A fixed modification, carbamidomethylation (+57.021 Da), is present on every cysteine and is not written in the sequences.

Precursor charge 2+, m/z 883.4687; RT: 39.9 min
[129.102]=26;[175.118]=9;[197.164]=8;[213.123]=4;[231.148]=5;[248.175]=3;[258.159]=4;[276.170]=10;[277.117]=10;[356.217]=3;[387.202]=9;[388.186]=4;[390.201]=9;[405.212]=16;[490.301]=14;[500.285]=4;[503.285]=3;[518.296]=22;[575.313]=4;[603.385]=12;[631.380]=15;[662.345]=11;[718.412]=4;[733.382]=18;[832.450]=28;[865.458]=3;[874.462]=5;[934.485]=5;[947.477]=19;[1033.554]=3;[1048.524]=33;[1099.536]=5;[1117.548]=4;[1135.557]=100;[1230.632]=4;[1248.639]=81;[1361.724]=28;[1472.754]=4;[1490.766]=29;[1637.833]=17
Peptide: KFEILSTDVASTGIER [0.99]
Formula: C77H128N20O27 | Monoisotopic mass: 1764.9258 Da | Matched intensity: 91% | Bond coverage: 12 of 15 | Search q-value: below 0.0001 | Neutral mass: 1764.923 Da
Peak identities: 175.118 (y_1); 575.313 (y_5); 662.345 (y_6); 733.382 (y_7); 832.450 (y_8); 947.477 (y_9); 1048.524 (y_10); 1135.557 (y_11); 1248.639 (y_12); 1361.724 (y_13); 1490.766 (y_14); 1637.833 (y_15); 276.170 (b_2); 405.212 (b_3); 518.296 (b_4); 631.380 (b_5); 718.412 (b_6); 934.485 (b_8); 1033.554 (b_9); 1117.548 (y_11-18); 1230.632 (y_12-18); 1472.754 (y_14-18); 258.159 (b_2-18); 387.202 (b_3-18); 388.186 (b_3-17); 500.285 (b_4-18); 248.175 (a_2); 490.301 (a_4); 603.385 (a_5); 874.462 (prec-18^2); 277.117 (int(FE)); 356.217 (int(EIL)); 390.201 (int(FEI)); 503.285 (int(FEIL))

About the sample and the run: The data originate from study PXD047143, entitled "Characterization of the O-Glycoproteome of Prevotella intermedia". Sample source (organism): Prevotella intermedia ATCC 25611 = DSM 20706. Conditions of this sample: strain: ATCC 25611. Enzymatic digestion was performed using trypsin. Instrument used: Orbitrap Fusion Lumos.